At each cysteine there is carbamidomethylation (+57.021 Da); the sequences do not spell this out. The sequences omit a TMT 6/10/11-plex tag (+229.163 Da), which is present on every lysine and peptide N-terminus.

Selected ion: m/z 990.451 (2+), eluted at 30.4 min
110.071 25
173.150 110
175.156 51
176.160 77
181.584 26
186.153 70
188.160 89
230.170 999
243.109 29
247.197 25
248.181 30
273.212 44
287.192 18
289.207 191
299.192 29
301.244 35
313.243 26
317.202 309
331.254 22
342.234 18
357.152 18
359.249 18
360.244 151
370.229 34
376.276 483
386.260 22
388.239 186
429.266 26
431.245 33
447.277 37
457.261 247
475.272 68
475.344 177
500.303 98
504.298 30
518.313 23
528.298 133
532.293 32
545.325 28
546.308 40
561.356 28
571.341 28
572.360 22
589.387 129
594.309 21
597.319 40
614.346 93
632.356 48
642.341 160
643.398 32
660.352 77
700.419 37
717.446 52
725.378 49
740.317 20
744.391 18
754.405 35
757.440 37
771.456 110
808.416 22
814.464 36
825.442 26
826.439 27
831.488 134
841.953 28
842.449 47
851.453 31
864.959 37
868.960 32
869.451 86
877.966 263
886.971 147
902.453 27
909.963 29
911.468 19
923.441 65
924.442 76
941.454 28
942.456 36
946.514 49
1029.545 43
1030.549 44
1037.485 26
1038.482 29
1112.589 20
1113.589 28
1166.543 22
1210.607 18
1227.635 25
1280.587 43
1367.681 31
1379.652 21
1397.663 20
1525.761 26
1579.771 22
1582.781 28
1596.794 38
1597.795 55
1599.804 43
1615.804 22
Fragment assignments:
* 230.170 = cleaved tag
* 289.207 = a1
* 317.202 = b1
* 357.152 = internal NQN
* 359.249 = y1-NH3
* 360.244 = a2
* 370.229 = b2-H2O
* 376.276 = y1
* 388.239 = b2
* 457.261 = b3-H3PO4
* 475.344 = y2
* 528.298 = b4-H3PO4
* 572.360 = y3-NH3
* 589.387 = y3
* 642.341 = b5-H3PO4
* 700.419 = y4-NH3
* 717.446 = y4
* 740.317 = b5
* 814.464 = y5-NH3
* 831.488 = y5
* 946.514 = y6
Rank 1: SAS[Phospho]ANM[Oxidation]M[Oxidation]DNQNVK, probability 99%
Formula: C70[13C]8H133N20[15N]2O31PS2
Share of listed intensity explained: 51%
Backbone bonds with an ion: 9 of 12
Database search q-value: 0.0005

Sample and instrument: The sample is from Plasmodium falciparum 3D7. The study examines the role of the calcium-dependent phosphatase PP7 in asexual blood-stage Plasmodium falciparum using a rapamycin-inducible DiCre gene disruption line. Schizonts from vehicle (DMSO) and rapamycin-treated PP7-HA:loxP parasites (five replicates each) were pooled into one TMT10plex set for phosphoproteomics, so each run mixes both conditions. Sample details: strain: 3D7 DiCre PP7-HA:loxP; material: schizonts (saponin-lysed parasite pellet); medium: RPMI 1640 with Albumax II in human erythrocytes; extract: SMOAC phosphopeptide enrichment, basic reversed-phase fractionation; tmt channels: vehicle (DMSO) vs rapamycin-induced PP7 disruption, 5 each; fraction: fraction 4. Digestion enzyme: trypsin. Precursors were fragmented using HCD; instrument: Orbitrap Eclipse.